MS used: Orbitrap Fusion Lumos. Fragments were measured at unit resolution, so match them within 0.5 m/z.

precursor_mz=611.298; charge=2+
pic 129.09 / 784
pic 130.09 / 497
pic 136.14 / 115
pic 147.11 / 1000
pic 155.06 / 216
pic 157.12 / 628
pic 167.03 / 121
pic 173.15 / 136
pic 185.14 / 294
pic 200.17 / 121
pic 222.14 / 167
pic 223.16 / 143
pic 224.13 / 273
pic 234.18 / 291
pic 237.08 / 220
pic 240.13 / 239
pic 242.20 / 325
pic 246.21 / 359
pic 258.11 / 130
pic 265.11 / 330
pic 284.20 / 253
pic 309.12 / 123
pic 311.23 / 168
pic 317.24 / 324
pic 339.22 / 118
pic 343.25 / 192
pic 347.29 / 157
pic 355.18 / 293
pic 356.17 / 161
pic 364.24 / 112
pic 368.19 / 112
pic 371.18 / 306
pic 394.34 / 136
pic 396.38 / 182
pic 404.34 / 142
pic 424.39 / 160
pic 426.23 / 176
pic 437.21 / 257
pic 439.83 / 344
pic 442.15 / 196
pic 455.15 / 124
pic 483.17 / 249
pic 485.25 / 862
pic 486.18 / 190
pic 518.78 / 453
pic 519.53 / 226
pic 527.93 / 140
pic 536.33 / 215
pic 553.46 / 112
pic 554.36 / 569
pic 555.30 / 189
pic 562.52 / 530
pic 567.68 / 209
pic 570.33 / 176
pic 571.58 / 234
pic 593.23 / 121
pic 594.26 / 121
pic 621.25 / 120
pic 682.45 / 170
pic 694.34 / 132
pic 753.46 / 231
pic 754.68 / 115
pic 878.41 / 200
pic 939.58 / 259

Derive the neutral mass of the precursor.
Taking the proton mass 1.00728 off the m/z and then multiplying by 2 gives 1220.581 Da.

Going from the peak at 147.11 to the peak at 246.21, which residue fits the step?
A gap of 99.10 fits valine (V), residue mass 99.07.

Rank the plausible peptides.
* SPGEAKS(ph)PAAVK, high

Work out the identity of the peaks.
129.09 y1-H2O
147.11 y1
157.12 a2
167.03 b2-H2O
185.14 b2
224.13 b3-H2O
242.20 b3
246.21 y2
317.24 y3
343.25 a4
371.18 b4
404.34 b9-H3PO4^2+
426.23 y8^2+
439.83 b10-H3PO4^2+
442.15 b5
485.25 y5
486.18 y5 isotope
518.78 y11-H3PO4^2+
554.36 y6-H3PO4
555.30 y6-H3PO4 isotope
562.52 precursor-H3PO4^2+
570.33 b6
682.45 y7-H3PO4
753.46 y8-H3PO4
878.41 b10-H3PO4
939.58 y10-H3PO4

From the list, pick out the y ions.
y1, y2, y3, y5 and y8.

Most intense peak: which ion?
The ion at m/z 147.11 is y1, corresponding to the last residue (K), charge 1+.

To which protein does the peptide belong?
Neurofilament heavy polypeptide (Nefh, P19246), residues 715 to 726.